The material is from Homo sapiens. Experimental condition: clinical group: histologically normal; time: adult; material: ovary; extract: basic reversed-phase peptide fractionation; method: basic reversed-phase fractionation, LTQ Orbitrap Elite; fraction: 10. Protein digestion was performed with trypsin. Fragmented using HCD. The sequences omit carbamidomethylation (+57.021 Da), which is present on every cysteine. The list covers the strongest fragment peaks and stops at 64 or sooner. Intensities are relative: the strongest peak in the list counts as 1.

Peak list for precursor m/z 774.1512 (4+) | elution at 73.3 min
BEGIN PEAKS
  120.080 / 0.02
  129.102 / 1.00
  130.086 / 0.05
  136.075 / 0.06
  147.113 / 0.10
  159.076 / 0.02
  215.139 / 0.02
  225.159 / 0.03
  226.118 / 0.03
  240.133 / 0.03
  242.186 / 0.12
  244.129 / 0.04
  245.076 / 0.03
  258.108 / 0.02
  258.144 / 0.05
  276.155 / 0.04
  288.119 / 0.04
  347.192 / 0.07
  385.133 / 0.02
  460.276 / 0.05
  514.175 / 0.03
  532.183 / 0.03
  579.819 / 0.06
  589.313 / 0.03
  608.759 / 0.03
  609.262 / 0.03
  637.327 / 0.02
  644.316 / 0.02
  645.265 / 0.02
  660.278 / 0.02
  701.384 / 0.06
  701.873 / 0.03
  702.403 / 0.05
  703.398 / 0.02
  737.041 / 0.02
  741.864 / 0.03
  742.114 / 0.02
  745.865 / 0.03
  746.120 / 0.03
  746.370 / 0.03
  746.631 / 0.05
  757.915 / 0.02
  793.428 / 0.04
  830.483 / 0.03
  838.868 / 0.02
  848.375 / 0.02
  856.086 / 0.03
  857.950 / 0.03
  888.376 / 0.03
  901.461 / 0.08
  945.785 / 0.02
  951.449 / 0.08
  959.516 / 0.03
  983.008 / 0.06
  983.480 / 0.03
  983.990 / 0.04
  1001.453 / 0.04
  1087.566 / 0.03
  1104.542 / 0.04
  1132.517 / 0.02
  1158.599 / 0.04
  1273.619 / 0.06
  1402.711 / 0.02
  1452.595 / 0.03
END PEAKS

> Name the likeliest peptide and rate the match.
#1 LKGTEDELDKYSEALKDAQEKLELAEK, probability 0.99

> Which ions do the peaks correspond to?
129.102 = y1-H2O+, 242.186 = b2+, 147.113 = y1+, 901.461 = y16++, 347.192 = y3+, 579.819 = y10++, 983.008 = y17++, 701.384 = y12++, 136.075 = immonium Y, 130.086 = y1-NH3+, 460.276 = y4+, 258.144 = y2-H2O+, 702.403 = y6+, 793.428 = y14++, 288.119 = int GTE, 276.155 = y2+, 589.313 = y5+, 225.159 = b2-NH3+, 746.370 = b13-H2O++ isotope, 983.480 = b9-H2O+, 830.483 = y7+, 857.950 = y15++, 745.865 = b13-H2O++, 644.316 = b6+, 757.915 = y13++, 637.327 = y11++

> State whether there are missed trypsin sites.
4 found, after K2, K10, K16 and K21.

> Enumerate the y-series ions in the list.
y1, y2, y3, y4, y5, y6, y7, y10, y11, y12, y13, y14, y15, y16 and y17.

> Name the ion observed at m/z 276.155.
At m/z 276.155 the ion is y2+, which denotes the last 2 residues (EK), charge 1+.